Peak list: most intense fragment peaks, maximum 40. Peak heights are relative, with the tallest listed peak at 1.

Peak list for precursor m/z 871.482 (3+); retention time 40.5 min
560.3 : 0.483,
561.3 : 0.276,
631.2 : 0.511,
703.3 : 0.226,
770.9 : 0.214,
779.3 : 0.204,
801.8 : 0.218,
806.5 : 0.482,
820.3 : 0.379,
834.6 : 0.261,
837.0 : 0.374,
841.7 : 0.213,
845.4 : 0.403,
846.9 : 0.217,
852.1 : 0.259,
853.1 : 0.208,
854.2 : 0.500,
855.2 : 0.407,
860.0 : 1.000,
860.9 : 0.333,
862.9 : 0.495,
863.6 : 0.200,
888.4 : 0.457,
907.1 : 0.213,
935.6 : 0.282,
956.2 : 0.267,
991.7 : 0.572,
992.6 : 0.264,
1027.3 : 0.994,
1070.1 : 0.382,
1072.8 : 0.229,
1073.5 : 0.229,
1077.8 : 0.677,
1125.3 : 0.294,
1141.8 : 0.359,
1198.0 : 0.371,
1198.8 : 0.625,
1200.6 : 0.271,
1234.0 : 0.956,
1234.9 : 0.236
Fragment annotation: 560.3: y5+ | 631.2: y6+ +A | 888.4: y8+ +WA | 1200.6: y12+ | 935.6: y19++ | 770.9: b16++ | 806.5: b17++ +A | 862.9: b18++ +L | 956.2: b19++ +W | 991.7: b20++ +A | 1027.3: b21++ +A | 1077.8: b22++ +T | 1141.8: b23++ +Q | 1198.0: b24++ +L | 1234.0: b25++ +A
Likeliest peptide: EVAKEEGLLVGISSGAALWAATQLAK (confidence 99%)
Elemental formula: C117H194N30O37
Monoisotopic mass: 2611.4221 Da
Explained intensity: 48%
Residues whose order the peaks leave open: E1-G7, L8-S14, G15-A16

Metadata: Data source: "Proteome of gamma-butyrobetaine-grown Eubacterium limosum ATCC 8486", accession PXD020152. Species sampled: Eubacterium limosum. Digested with trypsin. The instrument in this experiment was Orbitrap Fusion. Fragment masses are of low resolution, good to about 0.5 m/z.